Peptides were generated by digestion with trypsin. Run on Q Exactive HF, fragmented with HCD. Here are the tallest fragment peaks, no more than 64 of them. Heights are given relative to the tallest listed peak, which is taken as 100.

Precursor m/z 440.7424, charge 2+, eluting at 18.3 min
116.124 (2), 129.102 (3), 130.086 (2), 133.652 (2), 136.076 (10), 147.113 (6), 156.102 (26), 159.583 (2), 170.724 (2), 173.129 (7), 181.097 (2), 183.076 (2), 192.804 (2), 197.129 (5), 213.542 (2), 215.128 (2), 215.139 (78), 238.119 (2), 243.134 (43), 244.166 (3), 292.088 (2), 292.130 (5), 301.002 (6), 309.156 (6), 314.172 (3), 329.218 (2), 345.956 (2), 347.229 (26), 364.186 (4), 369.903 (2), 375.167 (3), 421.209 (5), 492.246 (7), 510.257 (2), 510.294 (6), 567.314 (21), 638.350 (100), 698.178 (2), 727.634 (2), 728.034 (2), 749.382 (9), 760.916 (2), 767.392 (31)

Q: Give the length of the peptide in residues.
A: It has 7 residues.

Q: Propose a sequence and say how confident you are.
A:
1) LEAGYK[Lactyl]K - 0.90

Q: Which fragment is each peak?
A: y1-18 129.10; y1-17 130.09; imm Y 136.08; y1 147.11; a2 215.14; b2 243.13; int AGY 292.13; b3 314.17; y2-18 329.22; y2 347.23; int YK[Lactyl] 364.19; int GYK[Lactyl] 421.21; int AGYK[Lactyl] 492.25; y3 510.29; y4 567.31; y5 638.35; y6-18 749.38; y6 767.39

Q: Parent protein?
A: arginine kinase (LOC113213340, A0A9C6WRU5, Frankliniella occidentalis), residues 39 to 45 (shared; other genes: 1).